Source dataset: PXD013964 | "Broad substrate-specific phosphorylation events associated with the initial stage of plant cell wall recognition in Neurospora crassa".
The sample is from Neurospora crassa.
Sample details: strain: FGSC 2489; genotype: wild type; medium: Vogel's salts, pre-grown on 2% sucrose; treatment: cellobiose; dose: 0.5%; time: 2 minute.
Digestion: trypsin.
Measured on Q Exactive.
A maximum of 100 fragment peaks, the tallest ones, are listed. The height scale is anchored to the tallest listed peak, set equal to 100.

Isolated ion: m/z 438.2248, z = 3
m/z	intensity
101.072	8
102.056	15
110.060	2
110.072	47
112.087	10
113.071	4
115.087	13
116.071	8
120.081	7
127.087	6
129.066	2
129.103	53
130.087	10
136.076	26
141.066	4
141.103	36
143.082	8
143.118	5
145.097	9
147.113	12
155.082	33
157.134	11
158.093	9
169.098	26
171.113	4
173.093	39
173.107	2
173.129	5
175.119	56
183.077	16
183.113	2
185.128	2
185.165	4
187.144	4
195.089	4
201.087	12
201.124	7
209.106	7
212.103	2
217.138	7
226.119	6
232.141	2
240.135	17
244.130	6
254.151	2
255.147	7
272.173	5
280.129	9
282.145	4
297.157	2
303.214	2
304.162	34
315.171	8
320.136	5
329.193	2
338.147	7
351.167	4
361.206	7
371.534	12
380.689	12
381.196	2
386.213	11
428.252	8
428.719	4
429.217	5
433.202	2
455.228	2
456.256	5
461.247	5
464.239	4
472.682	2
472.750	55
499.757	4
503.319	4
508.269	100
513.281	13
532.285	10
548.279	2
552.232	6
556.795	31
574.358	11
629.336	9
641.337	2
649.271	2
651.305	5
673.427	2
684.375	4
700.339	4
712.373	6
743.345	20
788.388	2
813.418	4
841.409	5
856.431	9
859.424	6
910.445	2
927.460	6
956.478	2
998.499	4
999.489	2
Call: EAPAALGNREER, probability 99%
Mods: none
Monoisotopic mass: 1311.6531 Da
Bond coverage: 7 of 11
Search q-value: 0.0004
Peak assignments:
mz,ion
102.06,a1+
112.09,immonium R-NH3
115.09,int AA-CO
141.10,int AP-CO
143.08,int AA
143.12,int LG-CO
157.13,int AL-CO
158.09,y1-NH3+
169.10,int AP
171.11,int LG
173.09,a2+
175.12,y1+
183.08,b2-H2O+
185.13,int AL
201.09,b2+
240.14,int APA
280.13,b3-H2O+
304.16,y2+
351.17,b4-H2O+
371.53,y10+++
380.69,y6++
428.72,y7-NH3++
433.20,y3+
464.24,y8-NH3++
472.75,y8++
499.76,y9-NH3++
508.27,y9++
548.28,y10-NH3++
556.80,y10++
743.35,y6-NH3+
856.43,y7-NH3+
927.46,y8-NH3+
998.50,y9-NH3+